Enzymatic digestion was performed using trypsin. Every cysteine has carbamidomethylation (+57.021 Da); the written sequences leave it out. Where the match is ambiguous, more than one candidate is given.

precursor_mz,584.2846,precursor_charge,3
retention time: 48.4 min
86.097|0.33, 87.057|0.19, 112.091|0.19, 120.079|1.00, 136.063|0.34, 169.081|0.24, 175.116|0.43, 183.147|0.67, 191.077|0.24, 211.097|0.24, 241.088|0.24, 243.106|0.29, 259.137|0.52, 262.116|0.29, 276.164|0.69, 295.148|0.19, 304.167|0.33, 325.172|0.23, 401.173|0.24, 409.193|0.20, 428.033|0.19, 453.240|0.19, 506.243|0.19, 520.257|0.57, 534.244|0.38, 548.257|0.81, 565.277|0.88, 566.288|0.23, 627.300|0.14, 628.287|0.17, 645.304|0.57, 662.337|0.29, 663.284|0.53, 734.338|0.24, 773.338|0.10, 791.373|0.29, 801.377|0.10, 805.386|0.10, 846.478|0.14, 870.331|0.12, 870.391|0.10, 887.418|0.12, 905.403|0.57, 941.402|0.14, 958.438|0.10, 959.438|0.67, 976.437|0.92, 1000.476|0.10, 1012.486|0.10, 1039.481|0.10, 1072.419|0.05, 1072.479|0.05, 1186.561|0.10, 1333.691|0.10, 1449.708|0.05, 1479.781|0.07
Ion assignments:
- y1 +R, 175.12
- y2 +T, 276.16
- y4 +EE, 534.24
- y5 +E, 663.28
- y6 +A, 734.34
- y7 +G, 791.37
- y8 +N, 905.40
- y9 +A, 976.44
- y11 +PI, 1186.56
- b3 +VGF, 304.17
- b5 +FN, 565.28
- b6 +P, 662.34
- b8 +IA, 846.48
- y2-NH3, 259.14
- y7-H2O, 773.34
- y8-H2O, 887.42
- y9-H2O, 958.44
- y9-NH3, 959.44
- y10-NH3, 1072.48
- b5-NH3, 548.26
- b6-NH3, 645.30
- b10-NH3, 1000.48
- int ANG, 243.11
- int FN, 262.12
- int FF, 295.15
- int FFN, 409.19
- int FFNP, 506.24
- imm L/I, 86.10
- imm N, 87.06
- imm F, 120.08
- b5 iso1, 566.29
Sequence: VGFFNPIANGAEEETR 0.99
Backbone bonds with an ion: 11 of 15; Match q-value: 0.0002; Observed mass: 1749.832 Da; Residues the ladder does not order: V1-F3, F4-N5